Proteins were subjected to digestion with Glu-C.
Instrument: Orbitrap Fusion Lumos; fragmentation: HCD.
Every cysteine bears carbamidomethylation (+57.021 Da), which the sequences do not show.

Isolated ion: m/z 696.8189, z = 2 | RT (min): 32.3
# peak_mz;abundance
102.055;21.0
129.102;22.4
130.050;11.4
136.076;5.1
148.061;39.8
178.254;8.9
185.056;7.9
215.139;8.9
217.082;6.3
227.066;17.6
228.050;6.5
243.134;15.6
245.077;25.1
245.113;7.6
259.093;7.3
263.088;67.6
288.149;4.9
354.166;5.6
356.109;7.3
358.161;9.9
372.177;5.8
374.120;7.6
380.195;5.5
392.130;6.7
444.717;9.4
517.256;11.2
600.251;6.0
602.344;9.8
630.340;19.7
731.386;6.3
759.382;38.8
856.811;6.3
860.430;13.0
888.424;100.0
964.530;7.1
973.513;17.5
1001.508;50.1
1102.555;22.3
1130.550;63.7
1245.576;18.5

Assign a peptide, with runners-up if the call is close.
MRTQLEELEDE
How sure: very strong, 99%

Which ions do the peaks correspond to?
148.061 y(1)
263.088 y(2)
392.130 y(3)
288.149 b(2)
517.256 b(4)
630.340 b(5)
759.382 b(6)
380.195 b(6)++
888.424 b(7)
444.717 b(7)++
1001.508 b(8)
1130.550 b(9)
1245.576 b(10)
130.050 y(1)-H2O
245.077 y(2)-H2O
374.120 y(3)-H2O
602.344 a(5)
731.386 a(6)
860.430 a(7)
973.513 a(8)
1102.555 a(9)
215.139 int(LE-CO)
243.134 int(LE)
259.093 int(EE)
354.166 int(LEE-H2O)
358.161 int(LED)
372.177 int(LEE)
102.055 Imm-E

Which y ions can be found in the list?
y1, y2 and y3.

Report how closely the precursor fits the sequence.
The m/z should be 696.8192 in theory, so the error is -0.4 ppm.

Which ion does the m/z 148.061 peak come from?
Assignment for m/z 148.061: y(1), i.e. the last residue (E), charge 1+.